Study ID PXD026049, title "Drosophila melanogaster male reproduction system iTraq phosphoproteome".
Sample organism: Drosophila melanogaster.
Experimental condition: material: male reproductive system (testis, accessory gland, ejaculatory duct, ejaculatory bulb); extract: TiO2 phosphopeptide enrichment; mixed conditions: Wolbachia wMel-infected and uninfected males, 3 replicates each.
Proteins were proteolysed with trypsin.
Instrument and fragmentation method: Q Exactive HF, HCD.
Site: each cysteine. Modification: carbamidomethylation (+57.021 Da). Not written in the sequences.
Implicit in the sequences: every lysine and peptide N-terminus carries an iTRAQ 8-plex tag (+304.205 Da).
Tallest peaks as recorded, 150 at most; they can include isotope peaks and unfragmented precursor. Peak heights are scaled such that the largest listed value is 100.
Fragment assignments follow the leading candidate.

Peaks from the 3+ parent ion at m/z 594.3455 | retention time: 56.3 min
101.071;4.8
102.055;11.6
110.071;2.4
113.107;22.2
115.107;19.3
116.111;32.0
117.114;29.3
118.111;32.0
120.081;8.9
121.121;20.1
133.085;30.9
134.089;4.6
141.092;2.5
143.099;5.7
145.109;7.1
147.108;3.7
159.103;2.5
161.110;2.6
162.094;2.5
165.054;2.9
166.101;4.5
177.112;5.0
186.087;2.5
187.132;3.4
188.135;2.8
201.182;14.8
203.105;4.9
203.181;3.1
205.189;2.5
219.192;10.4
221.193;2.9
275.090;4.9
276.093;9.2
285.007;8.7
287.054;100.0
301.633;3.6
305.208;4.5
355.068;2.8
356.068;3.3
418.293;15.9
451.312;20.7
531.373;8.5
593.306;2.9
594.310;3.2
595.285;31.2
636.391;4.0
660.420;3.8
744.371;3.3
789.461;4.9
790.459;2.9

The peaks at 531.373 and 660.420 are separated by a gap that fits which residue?
Peak-to-peak difference 129.047; matches glutamate (E), residue mass 129.043.

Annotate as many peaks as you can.
101.071 = Imm-Q, 102.055 = Imm-E, 113.107 = reporter ion, 115.107 = reporter ion, 116.111 = reporter ion, 117.114 = reporter ion, 118.111 = reporter ion, 121.121 = reporter ion, 305.208 = intact tag, 418.293 = b1, 451.312 = y1, 531.373 = b2, 636.391 = y3, 660.420 = b3, 789.461 = b4, 790.459 = b4 13C

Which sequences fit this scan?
{"LLEELDQGQK": "confident"}

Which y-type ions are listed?
y1 and y3.

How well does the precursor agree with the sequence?
By calculation the m/z is 594.3470, which means an error of -2.5 ppm.